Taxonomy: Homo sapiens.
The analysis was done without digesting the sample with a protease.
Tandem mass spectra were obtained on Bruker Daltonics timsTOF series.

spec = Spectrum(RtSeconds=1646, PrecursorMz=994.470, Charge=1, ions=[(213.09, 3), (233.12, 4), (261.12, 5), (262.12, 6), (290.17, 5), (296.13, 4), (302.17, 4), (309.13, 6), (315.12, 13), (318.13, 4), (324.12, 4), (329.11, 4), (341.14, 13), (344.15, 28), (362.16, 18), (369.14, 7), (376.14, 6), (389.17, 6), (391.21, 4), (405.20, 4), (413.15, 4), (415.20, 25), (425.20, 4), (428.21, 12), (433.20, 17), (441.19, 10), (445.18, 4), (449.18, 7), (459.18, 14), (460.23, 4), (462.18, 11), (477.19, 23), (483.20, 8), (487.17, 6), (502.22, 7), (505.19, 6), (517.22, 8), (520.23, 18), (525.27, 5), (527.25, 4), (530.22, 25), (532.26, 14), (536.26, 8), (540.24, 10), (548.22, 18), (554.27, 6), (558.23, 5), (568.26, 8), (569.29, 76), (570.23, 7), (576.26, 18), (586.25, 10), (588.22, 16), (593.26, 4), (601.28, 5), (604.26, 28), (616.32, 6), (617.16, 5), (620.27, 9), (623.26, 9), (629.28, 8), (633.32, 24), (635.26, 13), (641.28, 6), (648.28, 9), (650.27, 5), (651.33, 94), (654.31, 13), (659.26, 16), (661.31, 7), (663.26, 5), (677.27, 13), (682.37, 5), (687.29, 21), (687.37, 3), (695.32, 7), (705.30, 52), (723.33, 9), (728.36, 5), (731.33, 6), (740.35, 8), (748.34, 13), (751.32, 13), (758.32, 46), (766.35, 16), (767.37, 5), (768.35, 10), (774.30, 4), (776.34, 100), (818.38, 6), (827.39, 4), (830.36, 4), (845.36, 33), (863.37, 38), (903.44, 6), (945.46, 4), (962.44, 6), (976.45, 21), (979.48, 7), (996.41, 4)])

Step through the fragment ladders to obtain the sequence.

The precursor ion at m/z 994.470 carries charge 1+, so its neutral mass is 993.463 Da.

y fragments, read from the C-terminus, starting with one water and one proton (19.018):
y ion 290.17: +271.15 = an unresolved gap
y ion 391.21: +101.04 = T
y ion 554.27: +163.06 = Y
y ion 651.33: +97.06 = P
y ion 766.35: +115.02 = D
Last y -> MH+ (whole peptide): 228.12 = a gap that could be D + L/I, or E + V

b series from the N-terminal end, starting value H+ (1.007):
b ion 441.19: +440.18 = an unresolved gap
b ion 604.26: +163.07 = Y
b ion 705.30: +101.04 = T
b ion 776.34: +71.04 = A
b ion 863.37: +87.03 = S
What remains between the final b ion and the whole peptide (MH+, less water)? 113.09 = L/I

These steps get as far as [228.12]DPYTASL, leaving the gaps open. Read L as L or I.

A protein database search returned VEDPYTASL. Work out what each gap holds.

228.12 Da is VE, whose residues add up to 228.111.
Whole peptide: calculated 993.465 Da, measured 993.463.

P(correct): 99%
Identified fragments:
ion	m/z
y(3)	290.17
y(4)	391.21
y(5)	554.27
y(6)	651.33
y(7)	766.35
b(4)	441.19
b(5)	604.26
b(6)	705.30
b(7)	776.34
b(8)	863.37
y(5)-H2O	536.26
y(6)-H2O	633.32
y(7)-H2O	748.34
b(5)-H2O	586.25
b(6)-H2O	687.29
b(7)-H2O	758.32
b(8)-H2O	845.36
a(5)	576.26
prec-H2O	976.45
int(DP)	213.09
int(PY-CO)	233.12
int(PY)	261.12
int(PYT-H2O)	344.15
int(PYT)	362.16
int(DPY)	376.14
int(PYTA)	433.20
int(DPYT)	477.19
int(EDPY)	505.19
int(PYTAS)	520.23
y(7) 13C	767.37